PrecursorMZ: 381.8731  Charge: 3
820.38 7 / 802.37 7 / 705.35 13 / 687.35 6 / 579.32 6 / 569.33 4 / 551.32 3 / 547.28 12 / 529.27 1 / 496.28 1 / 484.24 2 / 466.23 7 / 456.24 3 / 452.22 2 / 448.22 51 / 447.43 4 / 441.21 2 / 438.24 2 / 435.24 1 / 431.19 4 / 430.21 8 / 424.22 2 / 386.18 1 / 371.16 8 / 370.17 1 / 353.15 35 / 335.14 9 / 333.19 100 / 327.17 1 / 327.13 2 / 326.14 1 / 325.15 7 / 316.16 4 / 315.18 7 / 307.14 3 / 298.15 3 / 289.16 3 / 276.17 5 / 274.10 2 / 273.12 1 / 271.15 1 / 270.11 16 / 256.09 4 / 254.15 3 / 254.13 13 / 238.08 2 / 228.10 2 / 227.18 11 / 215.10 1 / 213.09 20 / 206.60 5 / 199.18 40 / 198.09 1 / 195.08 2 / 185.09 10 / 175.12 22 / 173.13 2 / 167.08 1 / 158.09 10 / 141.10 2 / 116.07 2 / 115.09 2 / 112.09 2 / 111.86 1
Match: ILPDGTVDGTR
Match confidence: 99%
Elemental formula: C48H82N14O18 | Theoretical neutral mass: 1142.5932 Da | Mass error: +3.8 ppm | Share of listed intensity explained: 73% | Backbone bonds with an ion: 9 of 10 | Protein match: Fibroblast growth factor 1 (FGF1, P05230) | Protein positions: 40-50 | Measured neutral mass: 1142.597 Da
Identified fragments:
R-17 immonium 112.09
y1-17 158.09
y1 175.12
internal-PD-28 185.09
a2 199.18
internal-PD 213.09
internal-VD 215.10
b2 227.18
internal-DGT-18 256.09
internal-PDG 270.11
internal-DGT 274.10
y2 276.17
y3-18 315.18
y3-17 316.16
y3 333.19
internal-PDGT 371.16
y4-18 430.21
y4-17 431.19
y4 448.22
b5 496.28
y5-18 529.27
y5 547.28
b6-18 579.32
y7-18 687.35
y7 705.35
y8-18 802.37
y8 820.38

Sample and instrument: Biological source: Homo sapiens. The protein sample was treated with trypsin for digestion. Fragmented using HCD.